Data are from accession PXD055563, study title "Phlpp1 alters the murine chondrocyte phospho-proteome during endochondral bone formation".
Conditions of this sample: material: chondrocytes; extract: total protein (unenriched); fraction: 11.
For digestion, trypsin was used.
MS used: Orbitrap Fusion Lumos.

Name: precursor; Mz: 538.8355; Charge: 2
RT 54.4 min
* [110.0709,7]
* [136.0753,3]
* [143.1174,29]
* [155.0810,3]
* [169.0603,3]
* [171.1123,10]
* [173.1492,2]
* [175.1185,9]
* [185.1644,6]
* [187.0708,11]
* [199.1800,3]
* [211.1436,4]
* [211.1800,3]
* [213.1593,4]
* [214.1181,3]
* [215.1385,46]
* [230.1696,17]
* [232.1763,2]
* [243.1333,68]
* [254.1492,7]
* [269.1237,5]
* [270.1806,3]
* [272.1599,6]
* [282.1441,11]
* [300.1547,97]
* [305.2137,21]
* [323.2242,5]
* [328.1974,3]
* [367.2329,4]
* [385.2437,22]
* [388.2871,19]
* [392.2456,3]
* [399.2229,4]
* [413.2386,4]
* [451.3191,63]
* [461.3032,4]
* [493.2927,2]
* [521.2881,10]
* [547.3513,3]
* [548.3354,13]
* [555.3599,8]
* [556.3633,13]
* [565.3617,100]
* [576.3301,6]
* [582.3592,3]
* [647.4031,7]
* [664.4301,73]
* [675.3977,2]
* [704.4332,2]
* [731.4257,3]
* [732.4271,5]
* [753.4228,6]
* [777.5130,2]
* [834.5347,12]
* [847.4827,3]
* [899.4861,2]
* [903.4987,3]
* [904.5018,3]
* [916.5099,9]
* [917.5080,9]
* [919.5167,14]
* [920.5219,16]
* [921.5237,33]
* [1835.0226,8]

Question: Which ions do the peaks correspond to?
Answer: 565.3617 -> y2, 300.1547 -> b3, 664.4301 -> y3, 243.1333 -> b2, 451.3191 -> y1, 215.1385 -> a2, 143.1174 -> GI-CO internal, 385.2437 -> a4, 305.2137 -> intact tag, 548.3354 -> y2-NH3, 834.5347 -> y5, 282.1441 -> b3-H2O, 187.0708 -> EG internal, 171.1123 -> GI internal, 647.4031 -> y3-NH3, 185.1644 -> IV-CO internal, 272.1599 -> a3, 213.1593 -> IV internal, 399.2229 -> EGIV internal, 413.2386 -> b4, 547.3513 -> y2-H2O, 270.1806 -> GIV internal, 169.0603 -> EG-H2O internal, 214.1181 -> VN internal, 777.5130 -> y4

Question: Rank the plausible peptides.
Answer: LEGIVNK(+304.21)
Match confidence: 98%
Also possible: none

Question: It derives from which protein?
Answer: 26S proteasome non-ATPase regulatory subunit 1 (Psmd1, Q3TXS7), residues 130 to 136.

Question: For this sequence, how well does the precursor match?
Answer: The theoretical value, m/z 538.8354, yields a relative error of +0.2 ppm.

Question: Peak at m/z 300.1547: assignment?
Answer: The m/z 300.1547 peak is b3, meaning the first 3 residues (LEG), charge 1+.

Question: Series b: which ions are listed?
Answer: b2, b3 and b4.